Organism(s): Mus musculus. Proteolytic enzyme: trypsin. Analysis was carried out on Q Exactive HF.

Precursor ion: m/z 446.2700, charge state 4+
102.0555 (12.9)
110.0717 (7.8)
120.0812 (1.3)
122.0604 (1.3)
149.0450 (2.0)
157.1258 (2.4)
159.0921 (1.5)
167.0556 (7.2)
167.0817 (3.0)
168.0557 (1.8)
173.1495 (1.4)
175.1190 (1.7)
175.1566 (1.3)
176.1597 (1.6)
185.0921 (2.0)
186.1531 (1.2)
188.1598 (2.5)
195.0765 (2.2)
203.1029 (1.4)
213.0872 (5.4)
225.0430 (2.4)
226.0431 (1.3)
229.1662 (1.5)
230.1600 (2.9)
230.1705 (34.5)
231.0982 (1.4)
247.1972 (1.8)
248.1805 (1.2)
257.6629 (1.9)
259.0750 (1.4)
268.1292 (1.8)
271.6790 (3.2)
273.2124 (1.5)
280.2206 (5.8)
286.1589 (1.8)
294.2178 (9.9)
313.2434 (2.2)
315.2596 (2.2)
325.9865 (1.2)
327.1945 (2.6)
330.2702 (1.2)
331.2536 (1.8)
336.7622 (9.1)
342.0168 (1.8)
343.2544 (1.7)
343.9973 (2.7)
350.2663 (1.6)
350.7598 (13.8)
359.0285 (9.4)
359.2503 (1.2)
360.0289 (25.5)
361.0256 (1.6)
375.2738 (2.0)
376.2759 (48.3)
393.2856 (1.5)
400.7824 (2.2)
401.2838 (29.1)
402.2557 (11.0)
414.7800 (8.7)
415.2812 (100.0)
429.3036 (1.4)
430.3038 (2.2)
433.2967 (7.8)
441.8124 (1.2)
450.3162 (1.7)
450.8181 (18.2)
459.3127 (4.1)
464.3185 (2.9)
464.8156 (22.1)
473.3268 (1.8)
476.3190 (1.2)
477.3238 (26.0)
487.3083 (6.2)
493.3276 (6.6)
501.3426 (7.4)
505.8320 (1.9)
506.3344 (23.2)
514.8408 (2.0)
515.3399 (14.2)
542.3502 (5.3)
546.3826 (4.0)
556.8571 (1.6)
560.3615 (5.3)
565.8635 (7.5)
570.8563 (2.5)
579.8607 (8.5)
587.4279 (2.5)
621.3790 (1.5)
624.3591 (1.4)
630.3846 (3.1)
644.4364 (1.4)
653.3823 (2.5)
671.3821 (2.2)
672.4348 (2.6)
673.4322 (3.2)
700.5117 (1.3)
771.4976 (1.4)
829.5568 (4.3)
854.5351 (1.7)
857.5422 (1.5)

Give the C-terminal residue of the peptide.
Lysine (K).

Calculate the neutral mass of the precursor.
1781.051 Da; that is (m/z − 1.00728) times 4.

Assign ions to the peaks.
  376.2759 y1 +K[TMT6plex]
  477.3238 y2 +T
  624.3591 y3 +M[Oxidation]
  587.4279 b1 +[TMT6plex]-K[TMT6plex]
  294.2178 b1^2
  700.5117 b2 +L
  350.7598 b2^2
  829.5568 b3 +E
  415.2812 b3^2
  464.8156 b4^2 +V
  515.3399 b5^2 +T
  579.8607 b6^2 +E
  653.3823 b7^2 +M[Oxidation]
  359.2503 y1-NH3
  459.3127 y2-H2O
  230.1600 y2-H2O^2
  560.3615 y3-CH4SO
  506.3344 b5-H2O^2
  570.8563 b6-H2O^2
  203.1029 int. TE-CO
  213.0872 int. TE-H2O
  231.0982 int. TE
  102.0555 imm. E
  230.1705 intact tag

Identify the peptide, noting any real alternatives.
[TMT6plex]-K[TMT6plex]LEVTEM[Oxidation]TK[TMT6plex] - 0.90